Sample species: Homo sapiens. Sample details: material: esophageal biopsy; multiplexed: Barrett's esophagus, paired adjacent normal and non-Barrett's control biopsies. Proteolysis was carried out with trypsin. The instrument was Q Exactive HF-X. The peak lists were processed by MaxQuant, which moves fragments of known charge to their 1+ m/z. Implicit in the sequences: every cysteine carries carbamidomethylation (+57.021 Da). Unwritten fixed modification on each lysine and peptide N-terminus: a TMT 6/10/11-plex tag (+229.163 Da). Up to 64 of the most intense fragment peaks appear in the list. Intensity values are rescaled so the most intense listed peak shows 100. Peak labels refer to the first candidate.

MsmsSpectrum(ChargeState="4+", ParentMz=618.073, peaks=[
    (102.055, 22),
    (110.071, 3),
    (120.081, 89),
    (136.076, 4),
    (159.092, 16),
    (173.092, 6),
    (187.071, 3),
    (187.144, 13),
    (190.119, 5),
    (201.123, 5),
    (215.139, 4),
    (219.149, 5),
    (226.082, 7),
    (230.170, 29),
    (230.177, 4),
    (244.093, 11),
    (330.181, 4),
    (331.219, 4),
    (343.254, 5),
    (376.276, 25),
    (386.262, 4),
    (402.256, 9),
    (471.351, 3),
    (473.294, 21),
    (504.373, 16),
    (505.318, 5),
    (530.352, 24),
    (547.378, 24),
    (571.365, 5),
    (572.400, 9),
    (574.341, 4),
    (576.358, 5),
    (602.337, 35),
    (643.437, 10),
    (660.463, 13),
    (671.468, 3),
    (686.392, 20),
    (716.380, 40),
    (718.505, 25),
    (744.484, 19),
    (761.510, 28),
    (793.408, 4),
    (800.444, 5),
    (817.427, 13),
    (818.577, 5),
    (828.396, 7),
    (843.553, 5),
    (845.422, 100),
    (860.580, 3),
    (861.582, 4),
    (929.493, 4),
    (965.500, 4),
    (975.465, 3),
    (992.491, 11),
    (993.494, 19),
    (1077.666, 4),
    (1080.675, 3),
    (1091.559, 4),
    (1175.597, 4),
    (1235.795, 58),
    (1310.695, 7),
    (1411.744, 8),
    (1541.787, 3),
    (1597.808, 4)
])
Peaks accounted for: 376.276 y1, 505.318 y2, 576.358 y3, 793.408 y5, 1310.695 y7, 1411.744 y8, 1597.808 y10, 343.254 b1, 571.365 b3, 686.392 b4, 929.493 b6, 102.055 E immonium, 159.092 W immonium, 230.170 whole tag
Call: ILDDWGETCKGCAEK (prob. 90%)
Mods: only the fixed ones
Elemental formula: C98[13C]12H176N23[15N]3O33S2
Share of listed intensity explained: 18%
Bond coverage: 11 of 14
Stretches of unproven order: L2-D3, C9-K10, G11-C12